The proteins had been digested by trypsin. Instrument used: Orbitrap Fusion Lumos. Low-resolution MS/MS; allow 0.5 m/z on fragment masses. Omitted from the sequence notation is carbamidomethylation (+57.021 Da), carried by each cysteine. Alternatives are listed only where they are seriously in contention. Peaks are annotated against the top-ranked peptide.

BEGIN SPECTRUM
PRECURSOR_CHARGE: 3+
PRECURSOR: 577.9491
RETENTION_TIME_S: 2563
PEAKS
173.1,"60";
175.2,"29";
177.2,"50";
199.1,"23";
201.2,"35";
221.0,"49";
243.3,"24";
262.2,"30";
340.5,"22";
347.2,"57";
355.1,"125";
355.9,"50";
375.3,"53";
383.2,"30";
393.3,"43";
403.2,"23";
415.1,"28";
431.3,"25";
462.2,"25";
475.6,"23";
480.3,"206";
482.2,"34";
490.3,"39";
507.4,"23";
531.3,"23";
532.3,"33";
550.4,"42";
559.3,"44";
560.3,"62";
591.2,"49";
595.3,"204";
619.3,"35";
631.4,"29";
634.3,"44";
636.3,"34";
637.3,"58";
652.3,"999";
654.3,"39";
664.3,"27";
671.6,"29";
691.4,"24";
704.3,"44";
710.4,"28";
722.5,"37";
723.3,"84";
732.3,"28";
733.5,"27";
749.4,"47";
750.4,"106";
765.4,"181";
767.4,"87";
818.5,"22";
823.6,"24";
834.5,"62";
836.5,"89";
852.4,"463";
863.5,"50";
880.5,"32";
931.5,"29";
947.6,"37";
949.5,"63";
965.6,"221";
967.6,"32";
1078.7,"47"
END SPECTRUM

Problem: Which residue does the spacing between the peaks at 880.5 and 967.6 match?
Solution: Spacing 87.1 -> serine (S), residue mass 87.0.

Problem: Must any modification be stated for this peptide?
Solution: No modification to report.

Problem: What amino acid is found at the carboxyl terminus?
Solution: Arginine (R)

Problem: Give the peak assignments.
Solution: 173.1 is b2 | 175.2 is y1 | 462.2 is y4-18 | 480.3 is y4 | 595.3 is y5 | 634.3 is y6-18 | 637.3 is b6-17 | 652.3 is y6 | 654.3 is b6 | 749.4 is b7-18 | 750.4 is b7-17 | 765.4 is y7 | 767.4 is b7 | 834.5 is y8-18 | 852.4 is y8 | 863.5 is b8-17 | 880.5 is b8 | 965.6 is y9 | 967.6 is b9 | 1078.7 is y10

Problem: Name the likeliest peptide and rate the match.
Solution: {"GDGYNFLLSLGDSFAR": "very strong, 99%"}

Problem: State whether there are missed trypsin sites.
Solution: No, none.